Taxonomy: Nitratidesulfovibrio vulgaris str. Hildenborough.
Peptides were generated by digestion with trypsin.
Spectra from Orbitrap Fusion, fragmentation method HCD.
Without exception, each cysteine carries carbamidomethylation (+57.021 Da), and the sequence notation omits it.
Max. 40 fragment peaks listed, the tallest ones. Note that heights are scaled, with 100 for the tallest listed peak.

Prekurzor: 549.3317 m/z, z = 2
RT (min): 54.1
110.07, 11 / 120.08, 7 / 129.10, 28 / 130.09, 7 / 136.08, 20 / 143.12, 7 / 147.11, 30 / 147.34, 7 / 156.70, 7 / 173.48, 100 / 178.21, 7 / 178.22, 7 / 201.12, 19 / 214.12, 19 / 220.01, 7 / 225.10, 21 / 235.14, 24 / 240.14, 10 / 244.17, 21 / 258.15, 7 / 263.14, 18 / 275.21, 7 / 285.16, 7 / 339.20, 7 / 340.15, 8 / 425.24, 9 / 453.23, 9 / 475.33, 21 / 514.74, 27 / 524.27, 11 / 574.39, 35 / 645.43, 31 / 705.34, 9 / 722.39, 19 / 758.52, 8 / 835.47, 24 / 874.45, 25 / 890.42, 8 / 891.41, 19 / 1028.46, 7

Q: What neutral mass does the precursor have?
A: That works out to 1096.649 Da: (m/z − 1.00728) × 2.

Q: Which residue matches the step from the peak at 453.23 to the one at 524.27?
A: The match is alanine (A): gap 71.04, residue mass 71.04.

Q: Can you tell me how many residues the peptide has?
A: A total of 10 residues.

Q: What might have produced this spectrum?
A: (pyro)-QIDLAVTVKK
Estimated confidence: firm, 99%

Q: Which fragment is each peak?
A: 574.39: y_5 | 645.43: y_6 | 147.11: y_1 | 129.10: y_1-H2O | 475.33: y_4 | 524.27: b_5 | 453.23: b_4 | 425.24: a_4 | 340.15: b_3 | 758.52: y_7 | 130.09: y_1-NH3 | 275.21: y_2

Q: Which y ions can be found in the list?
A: y1, y2, y4, y5, y6 and y7.

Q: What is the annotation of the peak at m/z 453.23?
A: For m/z 453.23, the assignment is b_4: the first 4 residues (QIDL), charge 1+.